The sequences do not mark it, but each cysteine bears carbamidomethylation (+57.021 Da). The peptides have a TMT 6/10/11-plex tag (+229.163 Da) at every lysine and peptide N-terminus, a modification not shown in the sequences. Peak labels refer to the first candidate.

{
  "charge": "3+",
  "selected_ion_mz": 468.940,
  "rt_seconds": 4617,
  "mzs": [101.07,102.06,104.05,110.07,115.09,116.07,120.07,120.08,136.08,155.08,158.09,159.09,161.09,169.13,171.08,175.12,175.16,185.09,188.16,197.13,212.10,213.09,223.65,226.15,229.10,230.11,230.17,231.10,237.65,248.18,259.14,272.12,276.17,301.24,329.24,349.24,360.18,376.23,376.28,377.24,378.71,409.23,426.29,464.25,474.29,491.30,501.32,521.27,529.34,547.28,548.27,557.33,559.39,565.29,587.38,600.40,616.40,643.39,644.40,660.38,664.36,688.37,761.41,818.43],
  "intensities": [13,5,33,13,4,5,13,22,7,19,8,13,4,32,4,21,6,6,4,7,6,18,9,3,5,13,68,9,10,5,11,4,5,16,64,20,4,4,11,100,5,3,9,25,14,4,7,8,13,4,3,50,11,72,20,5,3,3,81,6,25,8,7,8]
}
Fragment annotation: y1 = 175.12 | y2 = 276.17 | y4 = 464.25 | y5 = 565.29 | y6 = 664.36 | y7 = 761.41 | y8 = 818.43 | b1 = 377.24 | b2 = 474.29 | b3 = 587.38 | b4 = 644.40 | y1-NH3 = 158.09 | y2-NH3 = 259.14 | y3-NH3 = 360.18 | y5-H2O = 547.28 | y5-NH3 = 548.27 | a1 = 349.24 | a4 = 616.40 | int(GP) = 155.08 | int(PV-CO) = 169.13 | int(PV) = 197.13 | F immonium = 120.08 | whole tag = 230.17
Possible identities:
* FPLGPVTSTTR [99%]
Formula: C61[13C]4H106N15[15N]O18
Matched intensity: 57%
Cleavages seen: 9 of 10
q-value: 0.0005
Species: Bos taurus
Stretches of unproven order: S8-T9

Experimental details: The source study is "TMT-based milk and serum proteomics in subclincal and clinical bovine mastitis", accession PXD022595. The biological source of the sample is Bos taurus. Naturally occurring bovine mastitis was studied by quantifying milk and serum proteome changes in healthy cows, cows with subclinical mastitis and cows with clinical mastitis. Samples from individual cows were TMT sixplex labelled together with a pooled internal standard and analysed by shotgun LC-MS/MS; these runs are the serum sets. Sample details: material: serum. The proteins underwent trypsin digestion. Instrument: Q Exactive.